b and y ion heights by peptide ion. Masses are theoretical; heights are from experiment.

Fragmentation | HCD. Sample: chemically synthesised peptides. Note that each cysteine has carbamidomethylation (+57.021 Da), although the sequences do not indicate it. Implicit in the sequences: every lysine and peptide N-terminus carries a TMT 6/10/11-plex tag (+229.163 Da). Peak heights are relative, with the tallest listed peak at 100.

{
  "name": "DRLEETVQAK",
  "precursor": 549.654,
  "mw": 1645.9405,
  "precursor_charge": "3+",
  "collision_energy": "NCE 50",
  "mz": [224.1601, 251.1528, 307.6948, 345.1971, 372.2161, 376.2757, 436.7374, 447.3128, 487.2612, 501.2982, 536.7955, 575.3714, 600.8247, 614.3823, 674.4398, 743.4249, 775.4875, 872.4675, 973.5152, 1072.5836, 1146.6567],
  "abundance": [2, 43, 6, 41, 38, 100, 42, 96, 30, 19, 5, 41, 9, 3, 10, 13, 6, 15, 8, 5, 3],
  "ion": ["y2(2+)", "b2(2+)", "b3(2+)", "b1", "b4(2+)", "y1", "b5(2+)", "y2", "b6(2+)", "b2", "b7(2+)", "y3", "b8(2+)", "b3", "y4", "b4", "y5", "b5", "b6", "b7", "y8"]
}

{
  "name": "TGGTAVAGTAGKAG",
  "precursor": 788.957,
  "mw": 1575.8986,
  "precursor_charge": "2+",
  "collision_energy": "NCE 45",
  "mz": [331.2179, 388.2393, 445.2608, 504.3343, 546.3085, 561.3558, 617.3456, 632.3929, 716.4140, 733.4406, 787.4511, 790.4620, 844.4726, 861.4991, 945.5203, 960.5676, 1016.5574, 1031.6046, 1073.5789, 1246.6953],
  "abundance": [36, 22, 32, 16, 80, 31, 100, 18, 56, 10, 23, 19, 19, 21, 11, 6, 5, 2, 5, 2],
  "ion": ["b1", "b2", "b3", "y3", "b4", "y4", "b5", "y5", "b6", "y6", "b7", "y7", "b8", "y8", "b9", "y9", "b10", "y10", "b11", "y13"]
}

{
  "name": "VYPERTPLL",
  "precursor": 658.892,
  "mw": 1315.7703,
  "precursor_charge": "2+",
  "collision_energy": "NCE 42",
  "mz": [132.1019, 245.1860, 329.2386, 342.2387, 437.7528, 443.2864, 488.2767, 492.3019, 536.8030, 589.3547, 593.3451, 599.3875, 718.3973, 728.4301, 825.4828, 975.5461, 988.5462],
  "abundance": [2, 14, 99, 21, 32, 6, 7, 100, 3, 2, 7, 15, 24, 1, 18, 1, 16],
  "ion": ["y1", "y2", "b1", "y3", "b5(2+)", "y4", "b6(2+)", "b2", "b7(2+)", "b3", "b8(2+)", "y5", "b4", "y6", "y7", "b6", "y8"]
}

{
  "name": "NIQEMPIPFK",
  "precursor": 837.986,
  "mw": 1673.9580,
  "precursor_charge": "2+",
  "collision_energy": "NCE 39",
  "mz": [344.2131, 376.2757, 457.2972, 523.3442, 585.3558, 620.3969, 714.3984, 733.4810, 830.5338, 845.4388, 942.4916, 961.5742, 1055.5757, 1090.6168, 1218.6754, 1331.7595],
  "abundance": [47, 39, 23, 6, 24, 100, 47, 3, 20, 31, 8, 5, 10, 2, 2, 1],
  "ion": ["b1", "y1", "b2", "y2", "b3", "y3", "b4", "y4", "y5", "b5", "b6", "y6", "b7", "y7", "y8", "y9"]
}

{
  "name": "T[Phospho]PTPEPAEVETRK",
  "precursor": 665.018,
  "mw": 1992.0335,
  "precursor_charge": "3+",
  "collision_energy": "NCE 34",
  "mz": [317.2159, 376.2757, 381.7372, 411.1842, 431.2714, 579.8376, 644.3589, 692.8853, 743.4092, 762.4671, 791.9355, 835.3800, 1132.5125, 1158.6680, 1384.7633],
  "abundance": [25, 12, 1, 64, 29, 54, 7, 88, 17, 2, 100, 6, 2, 12, 8],
  "ion": ["y3(2+)", "y1", "y4(2+)", "b1", "y5(2+)", "y8(2+)", "y9(2+)", "y10(2+)", "y11(2+)", "y4", "y12(2+)", "b5", "b8", "y8", "y10"]
}

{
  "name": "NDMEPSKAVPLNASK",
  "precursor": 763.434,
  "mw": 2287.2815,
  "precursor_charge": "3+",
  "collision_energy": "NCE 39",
  "mz": [344.2131, 376.2757, 429.7660, 459.2401, 463.3078, 534.3448, 590.2806, 630.8365, 648.3878, 666.3551, 693.4477, 715.8893, 719.3232, 736.9637, 761.4719, 764.4157, 785.4901, 816.3759, 820.9578, 858.5247, 877.9792, 903.4080, 913.4977, 915.5316, 957.0138, 957.5930, 973.0450, 1028.6301, 1260.6659, 1331.7030, 1430.7714],
  "abundance": [16, 29, 3, 61, 28, 20, 17, 55, 30, 95, 2, 66, 47, 2, 13, 3, 27, 2, 4, 100, 4, 4, 2, 5, 2, 9, 1, 6, 2, 4, 2],
  "ion": ["b1", "y1", "y6(2+)", "b2", "y2", "y3", "b3", "b7(2+)", "y4", "b8(2+)", "y9(2+)", "b9(2+)", "b4", "y10(2+)", "y5", "b10(2+)", "y11(2+)", "b5", "b11(2+)", "y6", "b12(2+)", "b6", "b13(2+)", "y13(2+)", "b14(2+)", "y7", "y14(2+)", "y8", "b7", "b8", "b9"]
}

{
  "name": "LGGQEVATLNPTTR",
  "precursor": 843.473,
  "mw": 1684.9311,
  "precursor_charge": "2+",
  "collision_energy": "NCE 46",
  "mz": [175.1190, 276.1666, 343.2543, 377.2143, 400.2757, 457.2972, 474.2671, 585.3558, 588.3100, 701.3940, 714.3984, 802.4418, 813.4668, 873.4789, 884.5039, 972.5472, 985.5516, 1101.5898, 1212.6786, 1343.6914],
  "abundance": [60, 16, 37, 3, 24, 23, 28, 47, 9, 6, 100, 4, 30, 5, 21, 5, 8, 2, 2, 3],
  "ion": ["y1", "y2", "b1", "y3", "b2", "b3", "y4", "b4", "y5", "y6", "b5", "y7", "b6", "y8", "b7", "y9", "b8", "y10", "b10", "y13"]
}

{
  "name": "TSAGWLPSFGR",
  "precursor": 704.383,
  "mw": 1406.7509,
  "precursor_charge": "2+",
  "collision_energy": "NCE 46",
  "mz": [175.1190, 232.1404, 331.2179, 379.2088, 418.2499, 466.2408, 489.2870, 546.3085, 563.2936, 676.3777, 732.3878, 845.4719, 862.4570, 919.4785, 990.5156, 1077.5476],
  "abundance": [45, 12, 27, 10, 28, 5, 32, 100, 39, 9, 45, 12, 3, 6, 4, 7],
  "ion": ["y1", "y2", "b1", "y3", "b2", "y4", "b3", "b4", "y5", "y6", "b5", "b6", "y7", "y8", "y9", "y10"]
}

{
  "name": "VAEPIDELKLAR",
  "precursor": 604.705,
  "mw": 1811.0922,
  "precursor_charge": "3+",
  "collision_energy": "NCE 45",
  "mz": [175.1190, 246.1561, 329.2386, 358.7527, 359.2401, 400.2757, 415.2947, 479.8160, 529.3184, 537.3295, 593.8715, 626.3711, 642.3979, 706.9192, 716.4980, 727.4370, 739.4551, 742.4377, 819.4976, 829.5821, 854.4821, 958.6247, 983.5247, 1073.6516, 1096.6088, 1186.7357, 1283.7885, 1412.8311, 1483.8682],
  "abundance": [57, 11, 47, 2, 9, 49, 10, 25, 100, 3, 1, 9, 20, 2, 3, 6, 6, 4, 2, 4, 19, 11, 8, 9, 3, 4, 16, 2, 5],
  "ion": ["y1", "y2", "b1", "y4(2+)", "y3", "b2", "y5(2+)", "y6(2+)", "b3", "y7(2+)", "y8(2+)", "b4", "y9(2+)", "y10(2+)", "y4", "b9(2+)", "b5", "y11(2+)", "b11(2+)", "y5", "b6", "y6", "b7", "y7", "b8", "y8", "y9", "y10", "y11"]
}

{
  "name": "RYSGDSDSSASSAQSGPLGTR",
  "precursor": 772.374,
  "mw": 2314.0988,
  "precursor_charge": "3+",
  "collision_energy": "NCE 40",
  "mz": [175.1190, 193.6393, 272.1661, 276.1666, 333.1881, 347.1977, 386.2713, 404.7112, 446.2722, 448.2272, 505.7407, 543.3250, 549.2567, 549.3347, 592.7727, 600.3464, 628.2913, 671.8073, 687.3784, 715.3233, 750.8419, 808.4151, 814.8712, 815.4370, 886.4741, 895.4471, 973.5061, 1010.4741, 1060.5382, 1097.5061, 1131.5753, 1184.5381, 1218.6073, 1255.5752, 1305.6393, 1507.6984],
  "abundance": [30, 4, 4, 4, 17, 2, 5, 77, 7, 6, 100, 18, 28, 3, 37, 30, 21, 13, 56, 5, 3, 20, 4, 34, 28, 3, 30, 29, 38, 7, 13, 8, 6, 3, 12, 3],
  "ion": ["y1", "b1(2+)", "y5(2+)", "y2", "y3", "b4(2+)", "b1", "b5(2+)", "y4", "b6(2+)", "b7(2+)", "y5", "b8(2+)", "b2", "b9(2+)", "y6", "b10(2+)", "b11(2+)", "y7", "b12(2+)", "b13(2+)", "b5", "b14(2+)", "y8", "y9", "b6", "y10", "b7", "y11", "b8", "y12", "b9", "y13", "b10", "y14", "y16"]
}

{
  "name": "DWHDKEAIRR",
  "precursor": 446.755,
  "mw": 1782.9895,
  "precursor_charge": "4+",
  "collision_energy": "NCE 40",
  "mz": [175.1190, 258.1743, 331.2201, 334.5521, 334.6713, 345.1971, 380.8783, 392.1848, 418.5807, 423.8925, 447.5715, 480.6071, 501.3245, 515.3412, 531.2765, 558.8380, 570.8137, 627.3674, 635.3350, 668.3354, 670.8536, 727.3956, 783.3623],
  "abundance": [71, 18, 1, 24, 9, 100, 3, 13, 7, 7, 5, 10, 6, 3, 15, 6, 3, 7, 5, 3, 3, 2, 10],
  "ion": ["y1", "y4(2+)", "y2", "y6(3+)", "b3(2+)", "b1", "b5(3+)", "b4(2+)", "y8(3+)", "b6(3+)", "b7(3+)", "y9(3+)", "y6(2+)", "y4", "b2", "y7(2+)", "b5(2+)", "y8(2+)", "b6(2+)", "b3", "b7(2+)", "b8(2+)", "b4"]
}

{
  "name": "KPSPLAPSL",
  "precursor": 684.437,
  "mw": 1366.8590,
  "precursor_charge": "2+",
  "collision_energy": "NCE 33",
  "mz": [219.1339, 316.1867, 387.2238, 434.7865, 491.3285, 526.8470, 575.3734, 587.4281, 597.3607, 618.8895, 771.5129, 781.4454, 981.6497, 1052.6869],
  "abundance": [9, 71, 10, 1, 46, 100, 5, 15, 2, 9, 2, 2, 6, 18],
  "ion": ["y2", "y3", "y4", "b4(2+)", "b5(2+)", "b6(2+)", "b7(2+)", "b1", "y6", "b8(2+)", "b3", "y8", "b5", "b6"]
}